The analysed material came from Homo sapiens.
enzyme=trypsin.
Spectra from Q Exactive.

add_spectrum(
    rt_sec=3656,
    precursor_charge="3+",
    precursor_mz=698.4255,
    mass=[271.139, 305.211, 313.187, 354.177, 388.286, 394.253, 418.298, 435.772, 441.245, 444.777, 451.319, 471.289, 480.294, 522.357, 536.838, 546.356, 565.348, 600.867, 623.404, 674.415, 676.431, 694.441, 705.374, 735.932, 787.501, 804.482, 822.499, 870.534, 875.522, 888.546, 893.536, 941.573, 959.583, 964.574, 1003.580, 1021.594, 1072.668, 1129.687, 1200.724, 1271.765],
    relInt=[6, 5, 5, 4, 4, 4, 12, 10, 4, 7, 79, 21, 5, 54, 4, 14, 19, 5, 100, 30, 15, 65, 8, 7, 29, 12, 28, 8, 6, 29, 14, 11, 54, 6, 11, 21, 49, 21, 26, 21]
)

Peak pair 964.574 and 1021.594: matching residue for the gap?
Subtraction gives 57.020, which matches the residue mass of glycine (G) (57.021).

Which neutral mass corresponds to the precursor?
2092.255 Da. Working: subtract the proton mass 1.00728 from the m/z, then multiply by 3.

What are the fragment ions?
451.319 = y1 +K(+304.21), 522.357 = y2 +A, 623.404 = y3 +T, 694.441 = y4 +A, 822.499 = y5 +Q, 893.536 = y6 +A, 964.574 = y7 +A, 1021.594 = y8 +G, 418.298 = b1 +(+304.21)-I, 546.356 = b2 +Q, 674.415 = b3 +Q, 787.501 = b4 +L, 888.546 = b5 +T, 959.583 = b6 +A, 1072.668 = b7 +L, 1129.687 = b8 +G, 1200.724 = b9 +A, 1271.765 = b10 +A, 676.431 = y4-H2O, 804.482 = y5-H2O, 875.522 = y6-H2O, 1003.580 = y8-H2O, 870.534 = b5-H2O, 941.573 = b6-H2O, 271.139 = AAQ internal, 313.187 = ALGA internal

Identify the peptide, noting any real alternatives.
(+304.21)-IQQLTALGAAQATAK(+304.21)
Probability: 99%

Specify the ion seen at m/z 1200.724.
You are looking at b9 at m/z 1200.724, which corresponds to the first 9 residues (IQQLTALGA), charge 1+.

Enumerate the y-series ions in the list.
y1, y2, y3, y4, y5, y6, y7 and y8.

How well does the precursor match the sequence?
The calculated m/z comes out at 698.4240, for an error of +2.2 ppm.

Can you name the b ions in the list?
b1, b2, b3, b4, b5, b6, b7, b8, b9 and b10.